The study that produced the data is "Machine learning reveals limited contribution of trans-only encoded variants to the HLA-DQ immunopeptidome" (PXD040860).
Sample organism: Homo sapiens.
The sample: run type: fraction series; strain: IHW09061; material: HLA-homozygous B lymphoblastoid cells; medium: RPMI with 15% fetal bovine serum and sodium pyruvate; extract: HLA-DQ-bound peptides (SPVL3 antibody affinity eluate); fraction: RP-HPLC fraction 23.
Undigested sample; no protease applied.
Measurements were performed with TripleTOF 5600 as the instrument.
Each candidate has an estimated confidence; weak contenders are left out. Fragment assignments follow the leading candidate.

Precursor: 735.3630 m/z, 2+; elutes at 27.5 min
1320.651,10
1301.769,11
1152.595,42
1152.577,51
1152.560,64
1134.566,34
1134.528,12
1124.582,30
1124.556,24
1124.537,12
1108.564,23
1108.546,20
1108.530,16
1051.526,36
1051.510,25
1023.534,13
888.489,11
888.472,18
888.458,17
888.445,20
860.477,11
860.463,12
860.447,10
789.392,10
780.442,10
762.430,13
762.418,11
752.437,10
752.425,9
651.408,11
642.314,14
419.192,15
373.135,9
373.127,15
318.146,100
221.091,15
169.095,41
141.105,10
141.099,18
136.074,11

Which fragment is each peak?
* 221.091 = y2 +AM
* 318.146 = y3 +P
* 419.192 = y4 +T
* 373.135 = b4
* 642.314 = b6 +IR
* 789.392 = b7 +F
* 888.458 = b8 +V
* 1051.526 = b9 +Y
* 1152.560 = b10 +T
* 1320.651 = b12 +PA
* 1134.566 = b10-H2O
* 860.463 = a8
* 136.074 = Y immonium

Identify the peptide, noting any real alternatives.
- DAADIRFVYTPAM (prob. 0.99)